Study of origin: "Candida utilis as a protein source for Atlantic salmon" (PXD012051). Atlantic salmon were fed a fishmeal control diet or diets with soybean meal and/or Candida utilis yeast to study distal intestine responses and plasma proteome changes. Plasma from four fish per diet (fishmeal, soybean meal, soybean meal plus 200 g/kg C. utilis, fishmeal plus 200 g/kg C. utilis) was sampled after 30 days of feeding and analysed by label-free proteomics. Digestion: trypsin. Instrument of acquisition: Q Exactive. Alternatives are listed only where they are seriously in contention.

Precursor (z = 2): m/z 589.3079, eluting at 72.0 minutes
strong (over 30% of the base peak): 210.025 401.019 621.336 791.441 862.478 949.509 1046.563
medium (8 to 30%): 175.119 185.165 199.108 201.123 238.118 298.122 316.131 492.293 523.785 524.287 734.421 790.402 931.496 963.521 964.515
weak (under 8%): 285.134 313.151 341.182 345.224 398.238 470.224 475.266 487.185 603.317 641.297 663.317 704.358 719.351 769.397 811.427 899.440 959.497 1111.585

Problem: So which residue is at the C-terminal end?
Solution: Arginine, R.

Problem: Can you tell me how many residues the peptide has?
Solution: The peptide has 11 residues.

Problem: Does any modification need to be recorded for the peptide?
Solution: No, none to report.

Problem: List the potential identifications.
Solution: MPSAGIEFVAR (prob. 99%)

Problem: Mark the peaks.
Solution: {"y1": 175.119, "y3": 345.224, "y4": 492.293, "y5": 621.336, "y6": 734.421, "y7": 791.441, "y8": 862.478, "y9": 949.509, "y10": 1046.563, "y10++": 523.785, "b3": 316.131, "y9-H2O": 931.496, "b3-H2O": 298.122, "internal PSAG": 313.151}

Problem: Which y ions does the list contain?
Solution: y1, y3, y4, y5, y6, y7, y8, y9 and y10.

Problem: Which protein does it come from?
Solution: Apolipoprotein B-100 (LOC123723740, A0A1S3M8S7), residues 850 to 860; it is shared, with other genes numbering 1.

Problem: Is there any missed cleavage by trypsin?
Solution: None present.